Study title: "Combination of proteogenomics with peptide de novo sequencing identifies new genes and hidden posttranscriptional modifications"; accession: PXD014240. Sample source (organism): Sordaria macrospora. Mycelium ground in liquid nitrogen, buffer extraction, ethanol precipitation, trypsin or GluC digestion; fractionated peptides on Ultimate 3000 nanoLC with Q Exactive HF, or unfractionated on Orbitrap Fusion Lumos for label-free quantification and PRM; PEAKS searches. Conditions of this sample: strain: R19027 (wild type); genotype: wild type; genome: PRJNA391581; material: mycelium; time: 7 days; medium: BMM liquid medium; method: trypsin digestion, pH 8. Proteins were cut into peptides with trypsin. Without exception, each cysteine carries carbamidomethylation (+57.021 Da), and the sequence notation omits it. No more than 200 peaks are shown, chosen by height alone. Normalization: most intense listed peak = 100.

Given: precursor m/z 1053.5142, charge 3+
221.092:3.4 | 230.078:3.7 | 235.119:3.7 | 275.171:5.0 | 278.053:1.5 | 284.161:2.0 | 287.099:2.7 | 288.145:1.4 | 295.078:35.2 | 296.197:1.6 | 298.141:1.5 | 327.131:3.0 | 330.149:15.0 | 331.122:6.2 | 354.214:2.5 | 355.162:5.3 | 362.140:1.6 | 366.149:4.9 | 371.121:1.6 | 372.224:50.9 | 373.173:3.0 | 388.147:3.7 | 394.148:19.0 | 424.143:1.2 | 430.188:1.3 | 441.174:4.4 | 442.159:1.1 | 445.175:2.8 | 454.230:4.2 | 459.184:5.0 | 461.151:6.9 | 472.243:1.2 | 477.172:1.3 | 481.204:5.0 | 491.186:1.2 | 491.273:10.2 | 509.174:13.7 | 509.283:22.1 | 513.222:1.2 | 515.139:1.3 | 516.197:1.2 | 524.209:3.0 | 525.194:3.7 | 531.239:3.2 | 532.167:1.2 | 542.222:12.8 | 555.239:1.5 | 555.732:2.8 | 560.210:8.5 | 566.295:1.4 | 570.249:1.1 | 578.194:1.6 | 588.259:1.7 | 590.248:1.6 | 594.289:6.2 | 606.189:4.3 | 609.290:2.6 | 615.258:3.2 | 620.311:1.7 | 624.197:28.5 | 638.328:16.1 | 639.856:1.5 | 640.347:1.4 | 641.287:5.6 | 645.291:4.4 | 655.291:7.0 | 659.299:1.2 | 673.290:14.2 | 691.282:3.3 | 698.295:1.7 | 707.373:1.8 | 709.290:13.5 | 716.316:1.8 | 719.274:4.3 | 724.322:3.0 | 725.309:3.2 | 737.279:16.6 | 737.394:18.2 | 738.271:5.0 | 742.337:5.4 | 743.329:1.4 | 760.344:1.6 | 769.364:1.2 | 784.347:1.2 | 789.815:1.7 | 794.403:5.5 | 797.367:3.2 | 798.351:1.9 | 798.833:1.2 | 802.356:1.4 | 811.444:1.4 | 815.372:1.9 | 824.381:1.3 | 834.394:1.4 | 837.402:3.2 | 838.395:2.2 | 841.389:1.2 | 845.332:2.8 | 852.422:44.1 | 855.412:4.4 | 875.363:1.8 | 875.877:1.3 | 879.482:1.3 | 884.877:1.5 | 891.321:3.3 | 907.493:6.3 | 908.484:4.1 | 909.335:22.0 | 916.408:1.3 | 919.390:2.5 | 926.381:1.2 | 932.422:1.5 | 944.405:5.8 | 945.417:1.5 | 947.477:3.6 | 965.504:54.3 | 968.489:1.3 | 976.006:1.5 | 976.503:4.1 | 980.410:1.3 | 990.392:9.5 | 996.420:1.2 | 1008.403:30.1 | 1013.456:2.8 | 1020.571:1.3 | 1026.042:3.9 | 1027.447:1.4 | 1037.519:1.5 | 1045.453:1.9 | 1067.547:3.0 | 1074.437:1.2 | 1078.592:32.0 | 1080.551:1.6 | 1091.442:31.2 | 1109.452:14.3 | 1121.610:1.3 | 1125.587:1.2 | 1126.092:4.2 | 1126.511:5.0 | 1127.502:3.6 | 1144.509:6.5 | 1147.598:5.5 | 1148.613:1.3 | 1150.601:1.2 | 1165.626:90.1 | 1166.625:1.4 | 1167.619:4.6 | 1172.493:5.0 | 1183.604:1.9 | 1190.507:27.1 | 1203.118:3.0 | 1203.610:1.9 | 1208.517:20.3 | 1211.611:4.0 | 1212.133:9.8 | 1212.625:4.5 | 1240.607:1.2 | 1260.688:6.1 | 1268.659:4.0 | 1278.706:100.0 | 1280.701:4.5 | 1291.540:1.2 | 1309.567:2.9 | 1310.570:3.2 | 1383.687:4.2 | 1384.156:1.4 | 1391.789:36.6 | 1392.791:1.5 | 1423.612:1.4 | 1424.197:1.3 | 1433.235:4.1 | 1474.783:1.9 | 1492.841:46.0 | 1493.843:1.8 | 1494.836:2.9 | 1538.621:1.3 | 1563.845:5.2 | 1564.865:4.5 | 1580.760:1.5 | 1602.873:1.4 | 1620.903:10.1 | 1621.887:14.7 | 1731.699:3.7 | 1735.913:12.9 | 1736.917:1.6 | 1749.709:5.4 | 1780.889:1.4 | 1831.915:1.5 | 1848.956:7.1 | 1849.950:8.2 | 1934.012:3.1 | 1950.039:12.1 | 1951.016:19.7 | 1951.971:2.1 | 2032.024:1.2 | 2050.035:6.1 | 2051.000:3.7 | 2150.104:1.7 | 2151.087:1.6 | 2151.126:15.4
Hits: {"M(+15.99)M(+15.99)VDDIGDVTVTNDGATILSLLDVEHPAGK": "firm, 99%"}
Share of listed intensity explained: 70% | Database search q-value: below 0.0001 | Organism: Sordaria macrospora | Neutral mass: 3157.521 Da | Residues the ladder does not order: G7-D8, G15-A16, A28-K30
Matched peaks: 1278.71 -> y12+ | 1165.63 -> y11+ | 965.50 -> y9+ | 372.22 -> y4+ | 1492.84 -> y14+ | 852.42 -> y8+ | 1391.79 -> y13+ | 295.08 -> b2+ | 1078.59 -> y10+ | 1091.44 -> b10-H2O+ | 1008.40 -> b9+ | 624.20 -> b5+ | 1190.51 -> b11-H2O+ | 509.28 -> y5+ | 909.34 -> b8+ | 1208.52 -> b11+ | 1951.02 -> y19+ | 394.15 -> b3+ | 737.39 -> y7+ | 737.28 -> b6+ | 638.33 -> y6+ | 2151.13 -> y21+ | 330.15 -> b3-CH4SO+ | 1109.45 -> b10+ | 673.29 -> b6-CH4SO+ | 509.17 -> b4+ | 709.29 -> a6+ | 1735.91 -> y17+ | 1620.90 -> y16+ | 990.39 -> b9-H2O+ | 1260.69 -> y12-H2O+ | 944.41 -> b9-CH4SO+ | 1147.60 -> y11-H2O+ | 481.20 -> int DVEH | 275.17 -> y3+ | 366.15 -> a3+ | 719.27 -> b6-H2O+ | 606.19 -> b5-H2O+ | 235.12 -> int HP | 388.15 -> int TNDG | 230.08 -> int ND | 891.32 -> b8-H2O+ | 1310.57 -> b12+ isotope | 1203.12 -> y24-NH3++ | 1067.55 -> y21-NH3++ | 373.17 -> int GDVT | 1309.57 -> b12+ | 1494.84 -> y14+ 2nd isotope | 445.18 -> b4-CH4SO+ | 845.33 -> b8-CH4SO+ | 287.10 -> int NDG | 354.21 -> y4-H2O+ | 1045.45 -> b10-CH4SO+ | 1203.61 -> y24-NH3++ isotope | 1493.84 -> y14+ isotope | 620.31 -> y6-H2O+ | 362.14 -> int M(+15.99)VD | 1736.92 -> y17+ isotope | 976.01 -> y19++ | 1392.79 -> y13+ isotope | 639.86 -> y12++ | 1166.63 -> y11+ isotope | 1423.61 -> b13+ | 1602.87 -> y16-H2O+ | 1538.62 -> b14+ | 980.41 -> a9+ | 1291.54 -> b12-H2O+